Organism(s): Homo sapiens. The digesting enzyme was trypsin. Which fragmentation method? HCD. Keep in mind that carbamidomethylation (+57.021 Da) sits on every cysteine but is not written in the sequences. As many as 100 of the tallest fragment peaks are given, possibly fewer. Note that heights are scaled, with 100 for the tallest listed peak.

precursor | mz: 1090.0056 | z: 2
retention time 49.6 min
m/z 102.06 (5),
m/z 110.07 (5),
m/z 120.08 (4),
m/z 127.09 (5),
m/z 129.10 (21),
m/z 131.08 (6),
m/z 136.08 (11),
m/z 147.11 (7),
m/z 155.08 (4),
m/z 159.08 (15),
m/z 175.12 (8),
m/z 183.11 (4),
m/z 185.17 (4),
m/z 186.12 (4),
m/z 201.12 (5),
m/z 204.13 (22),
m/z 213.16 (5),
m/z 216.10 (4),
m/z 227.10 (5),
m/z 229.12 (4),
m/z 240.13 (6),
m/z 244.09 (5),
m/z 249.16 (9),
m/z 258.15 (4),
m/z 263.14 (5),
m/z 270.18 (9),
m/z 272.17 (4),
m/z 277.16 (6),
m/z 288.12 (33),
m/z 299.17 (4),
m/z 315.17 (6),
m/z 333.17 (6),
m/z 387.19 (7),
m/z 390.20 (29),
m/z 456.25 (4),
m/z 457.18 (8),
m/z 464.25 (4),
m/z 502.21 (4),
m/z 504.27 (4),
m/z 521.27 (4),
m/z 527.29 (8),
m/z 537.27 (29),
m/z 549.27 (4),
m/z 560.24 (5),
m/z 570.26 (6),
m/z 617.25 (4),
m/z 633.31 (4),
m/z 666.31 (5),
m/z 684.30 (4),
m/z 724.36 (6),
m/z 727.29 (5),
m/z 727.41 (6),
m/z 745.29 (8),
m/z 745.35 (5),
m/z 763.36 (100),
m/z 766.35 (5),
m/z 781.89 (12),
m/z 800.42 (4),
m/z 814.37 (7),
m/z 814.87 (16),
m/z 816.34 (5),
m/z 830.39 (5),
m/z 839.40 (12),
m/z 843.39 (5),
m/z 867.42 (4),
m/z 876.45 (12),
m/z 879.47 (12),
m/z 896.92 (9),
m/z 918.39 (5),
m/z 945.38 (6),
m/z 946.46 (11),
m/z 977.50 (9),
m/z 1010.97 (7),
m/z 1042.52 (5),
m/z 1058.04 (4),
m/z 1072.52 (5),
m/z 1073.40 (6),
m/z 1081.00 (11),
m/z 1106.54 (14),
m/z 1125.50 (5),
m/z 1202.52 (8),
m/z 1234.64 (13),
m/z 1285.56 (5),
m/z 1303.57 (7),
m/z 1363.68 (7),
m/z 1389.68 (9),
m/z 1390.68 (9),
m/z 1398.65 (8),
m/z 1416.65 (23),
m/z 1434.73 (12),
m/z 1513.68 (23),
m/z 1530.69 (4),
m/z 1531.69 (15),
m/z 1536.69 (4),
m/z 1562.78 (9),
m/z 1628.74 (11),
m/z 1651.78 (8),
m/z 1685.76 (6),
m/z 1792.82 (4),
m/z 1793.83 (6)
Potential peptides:
#1 SAEVDDGAAEKETLPEFGEGK, probability 99%
Molecular formula: C92H143N23O38
Theoretical neutral mass: 2177.9964 Da
Error: +0.1 ppm
Share of listed intensity explained: 63%
Backbone bonds with an ion: 18 of 20
Species: Homo sapiens
Neutral mass: 2177.997 Da
Order not fixed by the main ion series: S1-A2, G7-A8
What each peak is: 102.06 immonium E; 120.08 immonium F; 129.10 y1-H2O; 131.08 a2; 147.11 y1; 159.08 b2; 186.12 y2-H2O; 201.12 int(EV-CO); 204.13 y2; 227.10 int(PE); 229.12 int(EV); 240.13 int(EK-H2O); 244.09 int(DGA); 258.15 int(EK); 288.12 b3; 315.17 y3-H2O; 333.17 y3; 387.19 b4; 390.20 y4; 502.21 b5; 537.27 y5; 560.24 int(PEFGE); 617.25 b6; 666.31 y6; 727.29 b8-H2O; 745.35 y7-H2O; 763.36 y7; 781.89 y15²⁺; 816.34 b9; 830.39 y16-H2O²⁺; 839.40 y16²⁺; 876.45 y8; 896.92 y17²⁺; 945.38 b10; 946.46 y18²⁺; 977.50 y9; 1010.97 y19²⁺; 1081.00 p-H2O²⁺; 1106.54 y10; 1202.52 b12; 1234.64 y11; 1285.56 b13-H2O; 1303.57 b13; 1363.68 y12; 1398.65 b14-H2O; 1416.65 b14; 1434.73 y13; 1562.78 y15; 1792.82 y17; 1793.83 y17 iso1